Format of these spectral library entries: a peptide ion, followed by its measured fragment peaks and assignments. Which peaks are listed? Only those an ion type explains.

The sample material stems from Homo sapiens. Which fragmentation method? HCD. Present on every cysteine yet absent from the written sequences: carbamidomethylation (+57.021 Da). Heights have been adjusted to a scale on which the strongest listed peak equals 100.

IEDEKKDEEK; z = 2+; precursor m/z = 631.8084
mz[102.055] = 9 (immonium E)
mz[129.102] = 100 (y1-H2O)
mz[130.086] = 33 (y1-NH3)
mz[147.112] = 56 (y1)
mz[215.138] = 86 (a2)
mz[217.082] = 5 (int(ED-CO))
mz[227.066] = 12 (int(ED-H2O))
mz[243.133] = 48 (b2)
mz[245.076] = 14 (int(ED))
mz[257.196] = 5 (int(KK))
mz[258.144] = 38 (y2-H2O)
mz[259.092] = 5 (int(EE))
mz[276.155] = 37 (y2)
mz[355.159] = 6 (int(DEK-H2O))
mz[358.160] = 27 (b3)
mz[373.171] = 7 (int(DEK))
mz[374.117] = 6 (int(EDE))
mz[387.187] = 19 (y3-H2O)
mz[388.711] = 6 (y6++)
mz[405.197] = 13 (y3)
mz[444.225] = 17 (y7-H2O++)
mz[453.232] = 14 (y7++)
mz[487.202] = 10 (b4)
mz[501.267] = 9 (int(DEKK))
mz[501.739] = 7 (y8-H2O++)
mz[502.218] = 10 (y4-H2O)
mz[510.744] = 47 (y8++)
mz[520.223] = 26 (y4)
mz[566.260] = 33 (y9-H2O++)
mz[575.266] = 47 (y9++)
mz[615.297] = 7 (b5)
mz[622.802] = 30 (parent-H2O++)
mz[648.318] = 37 (y5)
mz[776.414] = 23 (y6)
mz[840.408] = 5 (b7-H2O)
mz[858.422] = 11 (b7)
mz[887.447] = 8 (y7-H2O)
mz[905.454] = 18 (y7)
mz[987.459] = 15 (b8)
mz[1002.472] = 10 (y8-H2O)
mz[1020.482] = 61 (y8)
mz[1116.502] = 14 (b9)
mz[1131.510] = 8 (y9-H2O)
mz[1149.523] = 23 (y9)
Probability correct: 99%

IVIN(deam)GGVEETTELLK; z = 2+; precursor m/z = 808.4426
mz[129.102] = 14 (y1-H2O)
mz[130.086] = 7 (y1-NH3)
mz[147.113] = 15 (y1)
mz[173.055] = 2 (int(N(deam)G))
mz[185.164] = 100 (a2)
mz[201.125] = 2 (int(IN(deam)-CO))
mz[213.159] = 97 (b2)
mz[229.118] = 3 (int(IN(deam)))
mz[230.077] = 7 (int(N(deam)GG))
mz[260.196] = 7 (y2)
mz[286.140] = 3 (int(IN(deam)G))
mz[329.144] = 12 (int(N(deam)GGV))
mz[373.280] = 3 (y3)
mz[502.318] = 6 (y4)
mz[603.365] = 3 (y5)
mz[702.365] = 22 (y13++)
mz[704.417] = 14 (y6)
mz[833.461] = 12 (y7)
mz[944.484] = 5 (y8-H2O)
mz[962.501] = 32 (y8)
mz[1118.596] = 9 (y10)
mz[1175.616] = 12 (y11)
mz[1273.624] = 5 (y12-NH3)
mz[1290.642] = 51 (y12)
mz[1385.702] = 2 (y13-H2O)
mz[1403.725] = 15 (y13)
Probability correct: 99%